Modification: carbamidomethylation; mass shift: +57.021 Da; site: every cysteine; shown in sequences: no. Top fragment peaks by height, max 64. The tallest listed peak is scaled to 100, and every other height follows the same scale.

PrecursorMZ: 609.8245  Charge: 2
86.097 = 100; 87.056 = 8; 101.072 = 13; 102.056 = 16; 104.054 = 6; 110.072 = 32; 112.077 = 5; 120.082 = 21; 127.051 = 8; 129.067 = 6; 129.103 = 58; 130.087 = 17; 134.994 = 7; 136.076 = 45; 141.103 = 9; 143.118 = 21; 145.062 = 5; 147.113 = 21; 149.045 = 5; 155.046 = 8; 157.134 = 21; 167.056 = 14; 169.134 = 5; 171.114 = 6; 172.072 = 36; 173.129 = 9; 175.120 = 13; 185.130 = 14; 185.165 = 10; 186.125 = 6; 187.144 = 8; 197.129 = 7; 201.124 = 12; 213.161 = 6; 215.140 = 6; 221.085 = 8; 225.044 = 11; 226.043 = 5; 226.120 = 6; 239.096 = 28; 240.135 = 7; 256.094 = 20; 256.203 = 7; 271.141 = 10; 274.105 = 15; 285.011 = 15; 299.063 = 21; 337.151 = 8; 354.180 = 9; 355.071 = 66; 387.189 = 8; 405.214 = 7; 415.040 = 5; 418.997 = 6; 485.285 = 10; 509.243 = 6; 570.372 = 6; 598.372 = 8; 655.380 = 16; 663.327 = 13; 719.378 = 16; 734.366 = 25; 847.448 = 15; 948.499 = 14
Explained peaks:
ion	m/z
y1	147.113
y4	509.243
y6	719.378
b2	145.062
b3	274.105
b4	387.189
y1-H2O	129.103
y1-NH3	130.087
y6-CH4SO	655.380
b2-H2O	127.051
b3-H2O	256.094
immonium L/I	86.097
immonium Q	101.072
immonium E	102.056
immonium M	104.054
First choice: GSEIIPISQM(ox)K (prob. 80%) / none of these (prob. 20%)
Precursor neutral mass: 1217.634 Da

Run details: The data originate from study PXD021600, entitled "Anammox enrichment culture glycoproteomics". The study covers Candidatus Kuenenia stuttgartensis and Candidatus Brocadia sapporoensis. Experimental condition: material: enrichment culture biomass. Proteins were cut into peptides with trypsin. The spectra come from Q Exactive, and fragmentation was by HCD.